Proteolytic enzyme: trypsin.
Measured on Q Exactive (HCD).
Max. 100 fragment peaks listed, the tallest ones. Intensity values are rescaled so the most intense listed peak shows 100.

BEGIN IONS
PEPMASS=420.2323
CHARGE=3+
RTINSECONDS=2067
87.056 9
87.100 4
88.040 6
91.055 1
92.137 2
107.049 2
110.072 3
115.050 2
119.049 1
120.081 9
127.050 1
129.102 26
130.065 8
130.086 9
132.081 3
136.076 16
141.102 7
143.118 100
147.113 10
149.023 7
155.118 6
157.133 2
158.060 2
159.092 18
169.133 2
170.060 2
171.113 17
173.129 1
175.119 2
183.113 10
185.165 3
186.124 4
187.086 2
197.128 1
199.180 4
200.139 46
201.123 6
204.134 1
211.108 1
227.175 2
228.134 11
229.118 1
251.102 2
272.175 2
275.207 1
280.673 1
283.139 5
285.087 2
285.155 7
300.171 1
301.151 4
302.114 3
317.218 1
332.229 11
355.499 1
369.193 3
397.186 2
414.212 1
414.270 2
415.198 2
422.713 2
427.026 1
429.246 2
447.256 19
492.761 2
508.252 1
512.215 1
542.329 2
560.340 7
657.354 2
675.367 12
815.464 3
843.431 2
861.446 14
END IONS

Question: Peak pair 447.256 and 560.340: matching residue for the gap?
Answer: Difference 113.084, in line with leucine or isoleucine (L/I) (residue mass 113.084).

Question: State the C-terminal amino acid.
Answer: Lysine, written K.

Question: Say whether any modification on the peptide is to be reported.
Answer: Yes - deamidation on N8.

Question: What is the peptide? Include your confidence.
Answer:
- GINLWDIN(deam)GKK: near certain

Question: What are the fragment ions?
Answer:
- a(2), 143.118
- internal IN-CO, 200.139
- y(1)-H2O, 129.102
- y(4), 447.256
- Imm-W, 159.092
- b(2), 171.113
- y(7), 861.446
- y(6), 675.367
- y(3), 332.229
- internal IN, 228.134
- y(1), 147.113
- Imm-N, 87.056
- y(1)-NH3, 130.086
- b(3), 285.155
- y(5), 560.340
- Imm-D, 88.040
- internal DI-CO, 201.123
- internal N(deam)GK, 301.151
- internal GK, 186.124
- internal WD, 302.114
- y(6)-H2O, 657.354
- internal LW-CO, 272.175
- y(7)-NH3++, 422.713
- y(7)-H2O, 843.431
- y(4)-H2O, 429.246
- internal LWD, 415.198
- internal NLW, 414.212
- internal DI, 229.118
- internal LW, 300.171
- y(2), 275.207
- y(5)++, 280.673